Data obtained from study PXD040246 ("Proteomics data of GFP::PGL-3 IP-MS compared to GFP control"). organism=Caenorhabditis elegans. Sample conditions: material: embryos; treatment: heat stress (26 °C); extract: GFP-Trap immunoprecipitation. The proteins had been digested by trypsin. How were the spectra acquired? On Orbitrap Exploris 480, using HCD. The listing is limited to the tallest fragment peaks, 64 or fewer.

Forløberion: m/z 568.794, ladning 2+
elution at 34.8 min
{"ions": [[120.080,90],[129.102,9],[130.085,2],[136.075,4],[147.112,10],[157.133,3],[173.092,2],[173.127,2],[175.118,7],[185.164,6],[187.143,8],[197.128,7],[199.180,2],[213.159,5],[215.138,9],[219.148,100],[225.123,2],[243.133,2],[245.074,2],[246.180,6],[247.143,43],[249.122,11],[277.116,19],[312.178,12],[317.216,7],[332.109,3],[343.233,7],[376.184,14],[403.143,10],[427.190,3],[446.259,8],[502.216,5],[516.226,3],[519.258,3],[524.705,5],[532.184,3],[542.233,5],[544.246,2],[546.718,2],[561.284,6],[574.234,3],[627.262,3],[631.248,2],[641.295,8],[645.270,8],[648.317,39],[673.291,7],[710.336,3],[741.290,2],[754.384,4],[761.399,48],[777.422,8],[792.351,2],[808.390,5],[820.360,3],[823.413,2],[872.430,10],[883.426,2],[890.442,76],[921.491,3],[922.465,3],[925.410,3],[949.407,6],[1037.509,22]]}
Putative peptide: VFEISDEAVK, probability 99%
Elemental formula: C51H81N11O18 | Explained intensity: 77% | Cleavages seen: 9 of 9 | Order not shown by the fragments: none
Labelled peaks: [(120.08, "imm F"), (129.10, "y1-H2O"), (130.09, "y1-NH3"), (147.11, "y1"), (215.14, "internal EI-CO"), (219.15, "a2"), (225.12, "internal EI-H2O"), (243.13, "internal EI"), (245.07, "internal DE"), (246.18, "y2"), (247.14, "b2"), (249.12, "internal FE-CO"), (277.12, "internal FE"), (317.22, "y3"), (332.11, "internal SDE"), (376.18, "b3"), (403.14, "internal SDEA"), (446.26, "y4"), (519.26, "y9^2+"), (561.28, "y5"), (648.32, "y6"), (761.40, "y7"), (820.36, "b7"), (872.43, "y8-H2O"), (890.44, "y8"), (1037.51, "y9")]